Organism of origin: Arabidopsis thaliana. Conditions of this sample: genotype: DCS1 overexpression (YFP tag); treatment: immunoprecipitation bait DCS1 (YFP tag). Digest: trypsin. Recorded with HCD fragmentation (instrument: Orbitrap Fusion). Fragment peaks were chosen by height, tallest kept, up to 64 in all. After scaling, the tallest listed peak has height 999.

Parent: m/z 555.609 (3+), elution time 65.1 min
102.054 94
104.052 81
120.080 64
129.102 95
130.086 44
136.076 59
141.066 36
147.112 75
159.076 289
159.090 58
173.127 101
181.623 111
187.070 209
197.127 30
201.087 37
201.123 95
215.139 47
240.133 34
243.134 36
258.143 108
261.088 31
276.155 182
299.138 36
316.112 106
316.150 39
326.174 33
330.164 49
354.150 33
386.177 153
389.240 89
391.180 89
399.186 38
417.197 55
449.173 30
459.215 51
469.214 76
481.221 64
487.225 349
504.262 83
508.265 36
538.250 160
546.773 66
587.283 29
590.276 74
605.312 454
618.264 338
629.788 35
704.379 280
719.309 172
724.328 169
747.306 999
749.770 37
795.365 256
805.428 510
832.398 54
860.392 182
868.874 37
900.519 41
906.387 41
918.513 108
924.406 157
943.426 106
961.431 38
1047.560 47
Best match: RNDTMELTVTDIEK (very high, 99%)
Monoisotopic mass: 1663.8087 Da | Share of listed intensity explained: 69% | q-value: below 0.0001 | Protein: ATP synthase subunit delta, chloroplastic (ATPD, Q9SSS9) | Protein positions: 65-78 | Protein's organism: Arabidopsis thaliana | Residues the ladder does not order: R1-D3
Annotation:
102.054 94 imm E
104.052 81 imm M
120.080 64 ?
129.102 95 y1-H2O
130.086 44 y1-NH3
136.076 59 ?
141.066 36 ?
147.112 75 y1
159.076 289 ?
159.090 58 ?
173.127 101 TV-CO internal
181.623 111 ?
187.070 209 ?
197.127 30 LT-H2O internal
201.087 37 ?
201.123 95 TV internal
215.139 47 LT internal
240.133 34 ?
243.134 36 EL internal
258.143 108 y2-H2O
261.088 31 ME internal
276.155 182 y2
299.138 36 ?
316.112 106 ?
316.150 39 VTD internal
326.174 33 ?
330.164 49 TDI internal
354.150 33 ?
386.177 153 b3
389.240 89 y3
391.180 89 ?
399.186 38 ?
417.197 55 TVTD internal
449.173 30 ?
459.215 51 ?
469.214 76 b4-H2O
481.221 64 b8++
487.225 349 b4
504.262 83 y4
508.265 36 ?
538.250 160 ?
546.773 66 ?
587.283 29 ?
590.276 74 ?
605.312 454 y5
618.264 338 b5
629.788 35 b11-H2O++
704.379 280 y6
719.309 172 a6
724.328 169 ?
747.306 999 b6
749.770 37 ?
795.365 256 ?
805.428 510 y7
832.398 54 a7
860.392 182 b7
868.874 37 ?
900.519 41 ?
906.387 41 ?
918.513 108 y8
924.406 157 ?
943.426 106 b8-H2O
961.431 38 b8
1047.560 47 y9